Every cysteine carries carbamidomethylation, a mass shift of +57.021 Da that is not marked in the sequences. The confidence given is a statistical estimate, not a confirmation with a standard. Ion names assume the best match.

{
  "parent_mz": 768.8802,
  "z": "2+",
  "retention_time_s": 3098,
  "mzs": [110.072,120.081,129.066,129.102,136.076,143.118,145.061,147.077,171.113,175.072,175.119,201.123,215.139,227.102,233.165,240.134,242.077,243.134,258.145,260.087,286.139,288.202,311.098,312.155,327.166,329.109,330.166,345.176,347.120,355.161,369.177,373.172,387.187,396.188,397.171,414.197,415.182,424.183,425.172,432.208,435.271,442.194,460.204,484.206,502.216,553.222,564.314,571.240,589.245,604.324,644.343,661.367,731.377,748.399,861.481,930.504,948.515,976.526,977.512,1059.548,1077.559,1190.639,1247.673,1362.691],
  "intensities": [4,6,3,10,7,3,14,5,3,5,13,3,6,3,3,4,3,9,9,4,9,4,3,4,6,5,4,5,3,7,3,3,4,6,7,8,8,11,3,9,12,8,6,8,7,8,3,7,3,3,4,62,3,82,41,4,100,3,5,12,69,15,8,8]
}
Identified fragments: 175.119 (y1 +R); 288.202 (y2 +L); 435.271 (y3 +F); 564.314 (y4 +E); 661.367 (y5 +P); 748.399 (y6 +S); 861.481 (y7 +L); 948.515 (y8 +S); 1077.559 (y9 +E); 1190.639 (y10 +L); 1247.673 (y11 +G); 1362.691 (y12 +N[Deamidated]); 175.072 (b2 +SS); 347.120 (b4 +N[Deamidated]G); 460.204 (b5 +L); 589.245 (b6 +E); 644.343 (y5-NH3); 731.377 (y6-NH3); 930.504 (y8-H2O); 1059.548 (y9-H2O); 329.109 (b4-H2O); 442.194 (b5-H2O); 571.240 (b6-H2O); 147.077 (a2); 432.208 (a5); 143.118 (internal-GL-CO); 171.113 (internal-GL); 201.123 (internal-SL); 215.139 (internal-LE-CO); 227.102 (internal-PE); 242.077 (internal-SN[Deamidated]G-H2O); 243.134 (internal-LE); 260.087 (internal-SN[Deamidated]G); 286.139 (internal-N[Deamidated]GL); 312.155 (internal-LES-H2O); 330.166 (internal-LES); 373.172 (internal-SN[Deamidated]GL); 387.187 (internal-GLES); 415.182 (internal-N[Deamidated]GLE); 120.081 (Imm-F)
Candidate: SSN[Deamidated]GLESLSPEFLR (0.99)
Mass error: -0.6 ppm
Matched intensity: 79%
Backbone bonds with an ion: 12 of 13
Protein: Leucine-rich alpha-2-glycoprotein (LRG1, P02750)
Protein positions: 100-113
Protein's organism: Homo sapiens
Residues whose order the peaks leave open: none

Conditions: Source organism: Homo sapiens. Fragmentation type: HCD.